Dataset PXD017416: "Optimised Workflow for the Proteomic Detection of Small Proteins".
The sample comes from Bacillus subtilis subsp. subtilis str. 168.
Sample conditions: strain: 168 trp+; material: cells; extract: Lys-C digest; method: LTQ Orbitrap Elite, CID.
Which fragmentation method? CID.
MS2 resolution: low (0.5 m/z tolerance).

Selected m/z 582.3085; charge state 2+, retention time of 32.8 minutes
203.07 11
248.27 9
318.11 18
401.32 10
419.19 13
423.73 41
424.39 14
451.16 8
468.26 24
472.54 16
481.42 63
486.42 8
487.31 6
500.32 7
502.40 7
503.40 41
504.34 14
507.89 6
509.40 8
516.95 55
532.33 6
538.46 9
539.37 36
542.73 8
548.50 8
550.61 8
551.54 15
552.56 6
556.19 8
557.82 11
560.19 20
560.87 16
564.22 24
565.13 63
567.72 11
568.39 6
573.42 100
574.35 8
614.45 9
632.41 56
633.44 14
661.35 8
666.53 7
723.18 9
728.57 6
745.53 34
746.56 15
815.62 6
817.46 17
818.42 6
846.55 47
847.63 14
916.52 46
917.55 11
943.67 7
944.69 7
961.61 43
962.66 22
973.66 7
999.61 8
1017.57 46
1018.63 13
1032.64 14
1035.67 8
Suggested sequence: MADTLERVTK (99%)
Modifications: none | Formula: C48H86N14O17S | Monoisotopic mass: 1162.6016 Da | From protein: Acyl carrier protein (acpA, P80643) | Residues: 1-10 | Measured neutral mass: 1162.602 Da
Fragment matches: {"b_2": 203.07, "y_2": 248.27, "b_3": 318.11, "b_4": 419.19, "y_7²⁺": 423.73, "y_8²⁺": 481.42, "y_4-NH3": 486.42, "y_4": 503.40, "y_4 13C": 504.34, "y_9-H2O²⁺": 507.89, "b_9²⁺": 509.40, "y_9²⁺": 516.95, "b_5": 532.33, "p-H2O²⁺": 573.42, "y_5-H2O": 614.45, "y_5": 632.41, "y_5 13C": 633.44, "b_6": 661.35, "y_6-NH3": 728.57, "y_6": 745.53, "y_6 13C": 746.56, "b_7": 817.46, "b_7 13C": 818.42, "y_7": 846.55, "y_7 13C": 847.63, "b_8": 916.52, "b_8 13C": 917.55, "y_8-H2O": 943.67, "y_8-NH3": 944.69, "y_8": 961.61, "y_8 13C": 962.66, "b_9-H2O": 999.61, "b_9": 1017.57, "b_9 13C": 1018.63, "y_9": 1032.64}